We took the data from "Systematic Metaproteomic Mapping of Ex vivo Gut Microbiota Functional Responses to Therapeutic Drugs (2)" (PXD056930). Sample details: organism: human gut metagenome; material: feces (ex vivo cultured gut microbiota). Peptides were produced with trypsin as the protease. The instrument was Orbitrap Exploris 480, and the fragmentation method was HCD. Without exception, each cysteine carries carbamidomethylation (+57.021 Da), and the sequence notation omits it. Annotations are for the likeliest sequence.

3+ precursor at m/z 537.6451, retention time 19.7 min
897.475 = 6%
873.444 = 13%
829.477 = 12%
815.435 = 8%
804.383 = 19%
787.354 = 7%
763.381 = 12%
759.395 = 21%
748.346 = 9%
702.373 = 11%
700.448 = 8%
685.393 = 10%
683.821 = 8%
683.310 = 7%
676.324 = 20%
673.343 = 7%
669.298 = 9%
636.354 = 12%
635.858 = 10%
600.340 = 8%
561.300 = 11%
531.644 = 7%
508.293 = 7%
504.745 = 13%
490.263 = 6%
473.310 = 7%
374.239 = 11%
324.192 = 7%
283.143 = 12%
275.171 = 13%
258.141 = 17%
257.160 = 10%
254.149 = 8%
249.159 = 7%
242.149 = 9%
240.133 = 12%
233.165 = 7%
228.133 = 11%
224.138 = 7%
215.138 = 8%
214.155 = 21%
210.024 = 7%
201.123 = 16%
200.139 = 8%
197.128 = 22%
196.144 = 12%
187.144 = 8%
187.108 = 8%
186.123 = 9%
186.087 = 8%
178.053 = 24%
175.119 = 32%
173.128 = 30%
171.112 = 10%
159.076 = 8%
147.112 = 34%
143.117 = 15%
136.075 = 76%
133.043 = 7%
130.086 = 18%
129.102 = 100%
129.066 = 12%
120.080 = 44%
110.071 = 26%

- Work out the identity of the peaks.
  147.112 y1 +K, 275.171 y2 +Q, 374.239 y3 +V, 473.310 y4 +V, 829.477 y8, 600.340 y12^2+, 635.858 y13^2+ +A, 685.393 y14^2+ +V, 242.149 b2 +QI, 129.102 y1-18, 130.086 y1-17, 257.160 y2-18, 258.141 y2-17, 224.138 b2-18, 324.192 b3-17, 561.300 b12-17^2+, 214.155 a2, 531.644 precursor-18^3+, 228.133 internal GAV, 636.354 y13^2+ isotope

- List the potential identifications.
  QIVANAGKEGAVVVQK (0.99)